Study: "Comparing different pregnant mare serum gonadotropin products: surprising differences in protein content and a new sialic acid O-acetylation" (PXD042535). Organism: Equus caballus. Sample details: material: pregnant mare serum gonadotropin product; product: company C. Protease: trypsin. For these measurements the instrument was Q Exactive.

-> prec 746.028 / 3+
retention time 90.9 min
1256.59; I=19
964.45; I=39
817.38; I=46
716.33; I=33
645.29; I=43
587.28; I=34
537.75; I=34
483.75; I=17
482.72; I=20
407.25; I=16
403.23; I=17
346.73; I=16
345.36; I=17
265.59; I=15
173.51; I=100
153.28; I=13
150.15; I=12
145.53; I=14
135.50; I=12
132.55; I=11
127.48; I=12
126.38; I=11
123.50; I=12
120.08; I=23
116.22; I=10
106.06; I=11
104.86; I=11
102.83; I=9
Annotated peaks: 120.08 immonium F | 482.72 y9^2 | 537.75 b9^2 | 587.28 b10^2 | 645.29 y6 | 716.33 y7 | 817.38 y8 | 964.45 y9
ID: ISPFHEYAEVVFTANDSGPR [highly likely, 90%]
PTMs: none; Formula: C101H146N26O32; Calculated monoisotopic mass: 2235.0596 Da; Bonds covered: 6 of 19; Protein match: Transthyretin (TTR, F6UL68); Specificity: one end was not made by the enzyme